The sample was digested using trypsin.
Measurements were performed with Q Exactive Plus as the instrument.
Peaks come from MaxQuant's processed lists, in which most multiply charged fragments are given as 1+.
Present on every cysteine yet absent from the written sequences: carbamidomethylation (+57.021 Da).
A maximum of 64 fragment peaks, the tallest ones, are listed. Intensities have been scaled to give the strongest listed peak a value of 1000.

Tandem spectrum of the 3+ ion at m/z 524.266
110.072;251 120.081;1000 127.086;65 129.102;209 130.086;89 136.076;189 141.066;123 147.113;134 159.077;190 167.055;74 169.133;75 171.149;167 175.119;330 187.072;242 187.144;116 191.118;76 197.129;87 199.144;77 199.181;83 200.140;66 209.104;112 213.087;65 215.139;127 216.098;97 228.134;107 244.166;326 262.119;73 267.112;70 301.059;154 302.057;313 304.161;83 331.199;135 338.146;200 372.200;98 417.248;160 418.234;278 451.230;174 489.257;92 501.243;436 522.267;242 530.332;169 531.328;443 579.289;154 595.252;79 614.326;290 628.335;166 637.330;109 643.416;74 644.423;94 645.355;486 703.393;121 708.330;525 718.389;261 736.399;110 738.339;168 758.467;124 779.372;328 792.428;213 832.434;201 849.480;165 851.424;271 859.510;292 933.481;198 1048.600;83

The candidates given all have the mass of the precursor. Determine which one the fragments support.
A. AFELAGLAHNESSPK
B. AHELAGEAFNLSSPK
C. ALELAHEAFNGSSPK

Option B, AHELAGEAFNLSSPK. Count the b and y ions that match: 4 for A, 13 for B and 4 for C.

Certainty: 0.99
Ion assignments: 147.113 = y1 +K, 244.166 = y2 +P, 331.199 = y3 +S, 418.234 = y4 +S, 645.355 = y6 +NL, 792.428 = y7 +F, 209.104 = b2 +AH, 338.146 = b3 +E, 451.230 = b4 +L, 522.267 = b5 +A, 579.289 = b6 +G, 708.330 = b7 +E, 779.372 = b8 +A, 129.102 = y1-H2O, 130.086 = y1-NH3, 628.335 = y6-NH3, 110.072 = H immonium, 120.081 = F immonium